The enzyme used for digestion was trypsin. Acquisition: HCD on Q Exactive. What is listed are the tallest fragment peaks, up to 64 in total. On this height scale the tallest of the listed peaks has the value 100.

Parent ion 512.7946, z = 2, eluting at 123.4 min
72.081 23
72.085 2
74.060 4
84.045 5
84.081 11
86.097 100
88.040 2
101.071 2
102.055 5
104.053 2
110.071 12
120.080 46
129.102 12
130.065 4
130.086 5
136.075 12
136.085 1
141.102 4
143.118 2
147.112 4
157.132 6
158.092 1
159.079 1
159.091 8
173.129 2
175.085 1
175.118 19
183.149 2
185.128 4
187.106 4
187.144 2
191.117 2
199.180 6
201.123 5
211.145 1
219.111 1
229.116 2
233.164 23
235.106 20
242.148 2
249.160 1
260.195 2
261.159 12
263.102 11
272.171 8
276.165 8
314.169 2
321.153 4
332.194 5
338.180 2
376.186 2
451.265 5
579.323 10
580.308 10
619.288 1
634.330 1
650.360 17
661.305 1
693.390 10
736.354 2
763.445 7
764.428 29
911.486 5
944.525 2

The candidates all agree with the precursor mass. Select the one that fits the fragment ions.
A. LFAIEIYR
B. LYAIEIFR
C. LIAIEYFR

Which one? A, LFAIEIYR. How many b and y ions does each candidate match? 9 for A, 2 for B and 2 for C.

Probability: 99%
Fragment assignments:
86.10 → L/I immonium
120.08 → F immonium
764.43 → y6+
233.16 → a2+
175.12 → y1+
261.16 → b2+
136.08 → Y immonium
693.39 → y5+
580.31 → y4+
157.13 → AI-CO internal
84.05 → E-H2O immonium
332.19 → b3+
102.06 → E immonium
451.27 → y3+
911.49 → y7+
185.13 → AI internal
321.15 → y2-NH3+
338.18 → y2+
191.12 → FA-CO internal
314.17 → AIE internal
219.11 → FA internal
158.09 → y1-NH3+